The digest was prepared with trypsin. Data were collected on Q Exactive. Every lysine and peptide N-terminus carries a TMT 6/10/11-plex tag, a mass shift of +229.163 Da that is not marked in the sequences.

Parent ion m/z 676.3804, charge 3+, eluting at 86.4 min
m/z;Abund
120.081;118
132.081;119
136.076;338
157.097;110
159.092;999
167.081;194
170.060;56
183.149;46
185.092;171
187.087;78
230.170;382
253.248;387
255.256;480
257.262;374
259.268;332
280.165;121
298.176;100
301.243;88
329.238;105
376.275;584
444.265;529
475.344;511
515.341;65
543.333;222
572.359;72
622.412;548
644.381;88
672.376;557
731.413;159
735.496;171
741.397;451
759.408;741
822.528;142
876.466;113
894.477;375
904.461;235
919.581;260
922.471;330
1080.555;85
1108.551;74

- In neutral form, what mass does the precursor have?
  2026.119 Da, where the mass equals 3 times (m/z − 1.00728).

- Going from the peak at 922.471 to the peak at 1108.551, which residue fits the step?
  The distance between the peaks is 186.080, which fits the residue mass of tryptophan (W), 186.079.

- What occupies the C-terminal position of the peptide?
  Residue: lysine (K).

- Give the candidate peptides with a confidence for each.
  * VDVESYWPSLFVK: 99%

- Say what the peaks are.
  120.081 imm(F), 136.076 imm(Y), 157.097 internal PS-CO, 159.092 imm(W), 167.081 internal PS-H2O, 185.092 internal PS, 230.170 tag ion, 280.165 internal PSL-H2O, 298.176 internal PSL, 301.243 a1, 329.238 b1, 376.275 y1, 444.265 b2, 475.344 y2, 515.341 a3, 543.333 b3, 622.412 y3, 644.381 a4, 672.376 b4, 731.413 a5, 735.496 y4, 741.397 b5-H2O, 759.408 b5, 822.528 y5, 894.477 a6, 904.461 b6-H2O, 919.581 y6, 922.471 b6, 1080.555 a7, 1108.551 b7

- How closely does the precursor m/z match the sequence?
  The mass error is +0.6 ppm, as the calculated m/z is 676.3800.

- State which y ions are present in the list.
  y1, y2, y3, y4, y5 and y6.